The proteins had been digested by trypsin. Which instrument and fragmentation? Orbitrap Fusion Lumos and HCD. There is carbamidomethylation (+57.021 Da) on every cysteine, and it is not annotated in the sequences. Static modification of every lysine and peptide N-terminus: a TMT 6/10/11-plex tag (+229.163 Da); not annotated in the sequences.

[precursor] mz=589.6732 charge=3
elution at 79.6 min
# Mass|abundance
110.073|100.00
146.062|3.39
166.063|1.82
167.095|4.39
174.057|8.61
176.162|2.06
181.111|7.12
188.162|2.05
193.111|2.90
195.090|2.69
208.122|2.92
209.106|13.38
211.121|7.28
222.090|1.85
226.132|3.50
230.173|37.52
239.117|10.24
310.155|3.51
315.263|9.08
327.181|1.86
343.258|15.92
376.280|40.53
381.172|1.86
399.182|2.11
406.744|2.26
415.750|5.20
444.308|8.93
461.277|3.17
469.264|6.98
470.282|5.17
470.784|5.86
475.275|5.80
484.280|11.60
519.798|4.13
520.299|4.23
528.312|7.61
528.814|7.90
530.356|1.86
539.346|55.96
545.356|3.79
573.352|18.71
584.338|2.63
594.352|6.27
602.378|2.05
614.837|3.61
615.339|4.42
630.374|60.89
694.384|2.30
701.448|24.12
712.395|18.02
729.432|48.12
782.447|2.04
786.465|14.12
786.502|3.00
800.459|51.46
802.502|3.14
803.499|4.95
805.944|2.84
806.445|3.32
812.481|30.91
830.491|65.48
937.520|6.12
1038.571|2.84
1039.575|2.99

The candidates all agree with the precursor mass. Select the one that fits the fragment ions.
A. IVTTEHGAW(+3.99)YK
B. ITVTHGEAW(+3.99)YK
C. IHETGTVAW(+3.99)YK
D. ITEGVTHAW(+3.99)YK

D, i.e. ITEGVTHAW(+3.99)YK.

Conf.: very likely, 90%
Matched peaks: 110.073: H immonium | 830.491: b6 | 630.374: b4 | 539.346: y2 | 800.459: y4 | 376.280: y1 | 230.173: intact tag | 812.481: b6-H2O | 573.352: b3 | 712.395: y3-NH3 | 343.258: b1 | 209.106: internal-HA | 484.280: b7++ | 239.117: internal-TH | 315.263: a1 | 444.308: b2 | 211.121: internal-TH-CO | 181.111: internal-HA-CO | 469.264: y5++ | 937.520: y5 | 475.275: b7-H2O++ | 615.339: b9++ 13C | 520.299: b8++ 13C | 519.798: b8++ | 545.356: a3 | 614.837: b9++ | 310.155: internal-THA | 802.502: a6 | 399.182: internal-HAW(+3.99) | 602.378: a4 | 782.447: y4-H2O